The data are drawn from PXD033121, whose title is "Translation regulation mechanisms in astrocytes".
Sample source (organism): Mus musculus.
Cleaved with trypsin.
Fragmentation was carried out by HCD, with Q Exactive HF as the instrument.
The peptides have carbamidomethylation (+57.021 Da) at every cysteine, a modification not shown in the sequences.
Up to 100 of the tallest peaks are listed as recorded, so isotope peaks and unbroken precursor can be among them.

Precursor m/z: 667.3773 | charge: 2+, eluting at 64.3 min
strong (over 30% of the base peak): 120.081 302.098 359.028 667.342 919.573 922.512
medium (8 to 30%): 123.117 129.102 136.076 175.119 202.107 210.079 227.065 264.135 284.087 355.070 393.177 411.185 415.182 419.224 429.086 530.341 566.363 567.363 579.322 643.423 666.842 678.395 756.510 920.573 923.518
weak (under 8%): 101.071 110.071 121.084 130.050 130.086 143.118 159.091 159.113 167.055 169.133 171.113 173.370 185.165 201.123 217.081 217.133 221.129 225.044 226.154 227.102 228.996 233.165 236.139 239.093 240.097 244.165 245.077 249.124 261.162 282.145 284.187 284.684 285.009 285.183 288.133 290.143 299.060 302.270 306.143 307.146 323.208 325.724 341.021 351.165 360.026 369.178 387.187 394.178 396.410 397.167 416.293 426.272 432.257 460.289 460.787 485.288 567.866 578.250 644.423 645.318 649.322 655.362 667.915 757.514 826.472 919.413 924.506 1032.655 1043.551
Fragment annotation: 919.573 (y7), 302.098 (b3), 756.510 (y6), 136.076 (Y immonium), 920.573 (y7 13C), 643.423 (y5), 284.087 (b3-H2O), 175.119 (y1), 530.341 (y4), 415.182 (b4), 227.065 (b2-H2O), 387.187 (a4), 245.077 (b2), 578.250 (b5), 460.289 (y7++), 217.081 (a2), 757.514 (y6 13C), 460.787 (y7++ 13C), 1032.655 (y8), 130.050 (b1), 397.167 (b4-H2O), 644.423 (y5 13C)
Matches: {"[Acetyl]-SDGIYIINLKR": "very likely"}
PTMs: acetylation on the N-terminus
Formula: C60H100N16O18
Precursor error: -0.1 ppm
Bond coverage: 8 of 10
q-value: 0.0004
Species: Mus musculus
Measured neutral mass: 1332.740 Da